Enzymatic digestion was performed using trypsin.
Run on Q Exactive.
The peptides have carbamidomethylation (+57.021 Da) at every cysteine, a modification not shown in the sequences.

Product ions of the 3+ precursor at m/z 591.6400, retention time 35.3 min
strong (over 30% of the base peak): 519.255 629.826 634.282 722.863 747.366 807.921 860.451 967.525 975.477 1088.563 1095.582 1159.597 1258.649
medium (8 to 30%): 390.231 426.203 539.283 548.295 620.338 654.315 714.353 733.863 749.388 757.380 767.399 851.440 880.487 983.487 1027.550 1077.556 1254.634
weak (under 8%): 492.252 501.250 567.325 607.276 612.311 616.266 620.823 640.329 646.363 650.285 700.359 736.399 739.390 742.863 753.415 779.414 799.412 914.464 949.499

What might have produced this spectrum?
{"ASGLWYQSFLRDTTK": "99%"}

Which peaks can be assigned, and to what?
548.295 y(9)²⁺ | 620.338 y(5) | 620.823 y(10)-H2O²⁺ | 629.826 y(10)²⁺ | 714.353 y(11)-NH3²⁺ | 722.863 y(11)²⁺ | 779.414 y(12)²⁺ | 799.412 y(13)-NH3²⁺ | 807.921 y(13)²⁺ | 851.440 y(14)²⁺ | 880.487 y(7) | 967.525 y(8) | 1095.582 y(9) | 1258.649 y(10)

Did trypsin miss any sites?
Total missed: 1 (after R11).